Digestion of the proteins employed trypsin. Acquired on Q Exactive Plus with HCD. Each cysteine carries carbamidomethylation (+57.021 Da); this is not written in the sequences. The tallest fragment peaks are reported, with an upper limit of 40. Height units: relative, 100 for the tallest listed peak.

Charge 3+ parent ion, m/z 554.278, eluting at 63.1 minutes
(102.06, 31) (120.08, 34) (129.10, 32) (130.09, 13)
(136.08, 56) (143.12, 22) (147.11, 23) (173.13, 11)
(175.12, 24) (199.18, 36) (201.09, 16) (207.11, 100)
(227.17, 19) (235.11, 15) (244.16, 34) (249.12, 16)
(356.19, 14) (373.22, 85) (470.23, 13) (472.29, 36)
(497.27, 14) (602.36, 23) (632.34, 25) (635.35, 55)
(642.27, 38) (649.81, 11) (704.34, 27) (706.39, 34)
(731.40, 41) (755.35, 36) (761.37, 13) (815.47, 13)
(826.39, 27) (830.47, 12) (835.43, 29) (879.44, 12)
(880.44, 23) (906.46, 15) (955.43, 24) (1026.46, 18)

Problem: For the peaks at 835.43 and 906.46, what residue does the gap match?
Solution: A difference of 71.03 is observed; it matches alanine (A), residue mass 71.04.

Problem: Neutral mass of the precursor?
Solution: Neutral mass = 3 × (m/z − 1.00728) = 1659.812 Da.

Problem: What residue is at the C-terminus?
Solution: It is arginine (R).

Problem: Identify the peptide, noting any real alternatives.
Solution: KGEPDDIAEAYVPTR
ID confidence: confident, 99%

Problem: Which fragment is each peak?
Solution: 102.06 is imm E, 136.08 is imm Y, 175.12 is y1, 201.09 is internal AE, 207.11 is internal AY-28, 235.11 is internal AY, 356.19 is y3-17, 373.22 is y3, 472.29 is y4, 635.35 is y5, 642.27 is b6, 706.39 is y6, 755.35 is b7, 826.39 is b8, 835.43 is y7, 906.46 is y8, 955.43 is b9, 1026.46 is b10

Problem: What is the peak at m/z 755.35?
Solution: Ion b7 is the peak at m/z 755.35: the first 7 residues (KGEPDDI), charge 1+.

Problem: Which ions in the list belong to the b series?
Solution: b6, b7, b8, b9 and b10.

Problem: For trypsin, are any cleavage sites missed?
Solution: Yes, 1; the enzyme did not cut after K1.

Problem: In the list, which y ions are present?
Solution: y1, y3, y4, y5, y6, y7 and y8.